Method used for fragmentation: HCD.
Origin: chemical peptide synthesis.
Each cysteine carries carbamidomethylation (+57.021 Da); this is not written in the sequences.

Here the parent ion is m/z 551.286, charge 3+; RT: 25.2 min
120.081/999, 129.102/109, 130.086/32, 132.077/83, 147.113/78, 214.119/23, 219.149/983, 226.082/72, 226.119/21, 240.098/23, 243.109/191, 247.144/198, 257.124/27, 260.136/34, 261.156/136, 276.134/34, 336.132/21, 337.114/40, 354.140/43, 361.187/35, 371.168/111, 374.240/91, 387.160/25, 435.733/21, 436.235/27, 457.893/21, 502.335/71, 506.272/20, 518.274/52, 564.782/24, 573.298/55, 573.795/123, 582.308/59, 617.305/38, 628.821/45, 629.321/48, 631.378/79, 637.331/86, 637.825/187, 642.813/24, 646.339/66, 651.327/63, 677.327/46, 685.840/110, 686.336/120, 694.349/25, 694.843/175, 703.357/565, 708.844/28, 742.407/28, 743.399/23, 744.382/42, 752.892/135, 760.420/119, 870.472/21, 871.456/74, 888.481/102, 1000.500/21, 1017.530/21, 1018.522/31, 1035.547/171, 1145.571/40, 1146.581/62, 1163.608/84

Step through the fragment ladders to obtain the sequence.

The precursor ion at m/z 551.286 carries charge 3+, so its neutral mass is 1650.836 Da.

Reading the y ions from the C-terminus, with water plus a proton (19.018) as the start:
y1 147.113: +128.095 = K
y2 261.156: +114.043 = N
y3 374.240: +113.084 = L/I
y4 502.335: +128.095 = K
y5 631.378: +129.043 = E
y6 760.420: +129.042 = E
y7 888.481: +128.061 = Q
y8 1035.547: +147.066 = F
y9 1163.608: +128.061 = Q
Last y ion to MH+: 488.24 = unidentified residues

Here is the b series, read from the N-terminus and starting from a proton (1.007):
b2 247.144: +246.137 = possibly F + V
b3 361.187: +114.043 = N
b5 617.305: +256.118 = a mass that would fit Q + Q

Across the two ladders, b 361.187 to the complement of y 1163.608: 128.06 = Q

That gives {246.137}NQQFQEEKLNK; these steps do not settle the rest. L = Leu or Ile.

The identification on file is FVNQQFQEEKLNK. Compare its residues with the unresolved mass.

246.137: FV, 246.137 by calculation
Whole peptide: calculated 1650.837 Da, measured 1650.836.

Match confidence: near certain, 99%
Peak assignments:
| m/z | ion |
|---|---|
| 120.08 | immonium F |
| 129.10 | y1-H2O |
| 130.09 | y1-NH3 |
| 147.11 | y1 |
| 214.12 | int. VN |
| 219.15 | a2 |
| 243.11 | int. NQ |
| 247.14 | b2 |
| 257.12 | int. QQ |
| 261.16 | y2 |
| 276.13 | int. QF |
| 361.19 | b3 |
| 371.17 | int. NQQ |
| 374.24 | y3 |
| 435.73 | y7-H2O 2+ |
| 502.34 | y4 |
| 518.27 | y8 2+ |
| 573.30 | y9-H2O 2+ |
| 573.80 | y9-NH3 2+ |
| 582.31 | y9 2+ |
| 617.31 | b5 |
| 631.38 | y5 |
| 637.33 | y10-H2O 2+ |
| 637.83 | y10-NH3 2+ |
| 646.34 | y10 2+ |
| 694.35 | y11-H2O 2+ |
| 694.84 | y11-NH3 2+ |
| 703.36 | y11 2+ |
| 742.41 | y6-H2O |
| 743.40 | y6-NH3 |
| 752.89 | y12 2+ |
| 760.42 | y6 |
| 870.47 | y7-H2O |
| 871.46 | y7-NH3 |
| 888.48 | y7 |
| 1017.53 | y8-H2O |
| 1018.52 | y8-NH3 |
| 1035.55 | y8 |
| 1146.58 | y9-NH3 |
| 1163.61 | y9 |